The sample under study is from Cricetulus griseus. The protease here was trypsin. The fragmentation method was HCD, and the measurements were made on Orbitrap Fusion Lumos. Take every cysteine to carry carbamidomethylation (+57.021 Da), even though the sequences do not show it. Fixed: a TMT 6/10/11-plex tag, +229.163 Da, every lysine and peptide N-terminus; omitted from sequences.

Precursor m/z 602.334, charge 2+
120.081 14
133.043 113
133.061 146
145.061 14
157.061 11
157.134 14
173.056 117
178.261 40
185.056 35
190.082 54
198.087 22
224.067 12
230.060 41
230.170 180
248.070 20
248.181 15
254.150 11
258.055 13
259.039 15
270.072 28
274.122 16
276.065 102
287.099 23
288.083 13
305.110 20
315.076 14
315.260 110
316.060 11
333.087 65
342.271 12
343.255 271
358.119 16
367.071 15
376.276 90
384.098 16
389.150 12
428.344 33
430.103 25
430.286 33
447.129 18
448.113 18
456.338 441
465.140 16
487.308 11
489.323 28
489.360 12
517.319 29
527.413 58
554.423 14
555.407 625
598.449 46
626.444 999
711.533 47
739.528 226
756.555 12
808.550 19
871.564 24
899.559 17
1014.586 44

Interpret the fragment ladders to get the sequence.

In neutral form, the 2+ precursor at m/z 602.334 has a mass of 1202.653 Da.

The y ladder begins at 19.018 (water plus a proton) and is read from the C-terminus:
y1 133.061: +114.043 = N
y2 190.082: +57.021 = G
y3 305.110: +115.028 = D
y4 465.140: +160.030 = C(+57.02)
Spacing between the final y ion and MH+: 738.52 = residues left unassigned

b series, read from the N-terminus, beginning at a proton (1.007):
b1 343.255: +342.248 = L/I with the terminal +229.16
b2 456.338: +113.083 = L/I
b3 555.407: +99.069 = V
b4 626.444: +71.037 = A
b5 739.528: +113.084 = L/I
b6 899.559: +160.031 = C(+57.02)
b7 1014.586: +115.027 = D
Step from the final b ion to the whole peptide (MH+ - H2O): 171.06 = a gap (could be G + N, in either order)

The matching sequence is ILVALCDGN, which has a calculated mass of 1202.653 Da. Telling L from I takes more than these masses.

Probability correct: 99%
Fragment matches: 626.444 [b4] | 555.407 [b3] | 456.338 [b2] | 343.255 [b1] | 739.528 [b5] | 230.170 [tag ion] | 133.061 [y1] | 173.056 [y2-NH3] | 133.043 [imm. C(cam)] | 315.260 [a1] | 276.065 [int(CD)] | 333.087 [int(CDG)] | 527.413 [a3] | 190.082 [y2] | 711.533 [a5] | 598.449 [a4] | 1014.586 [b7] | 428.344 [a2] | 871.564 [a6] | 287.099 [y3-H2O] | 248.070 [int(CD-CO)] | 305.110 [y3] | 448.113 [y4-NH3] | 447.129 [y4-H2O] | 899.559 [b6] | 465.140 [y4] | 274.122 [int(LC)] | 288.083 [y3-NH3] | 389.150 [int(LCD)]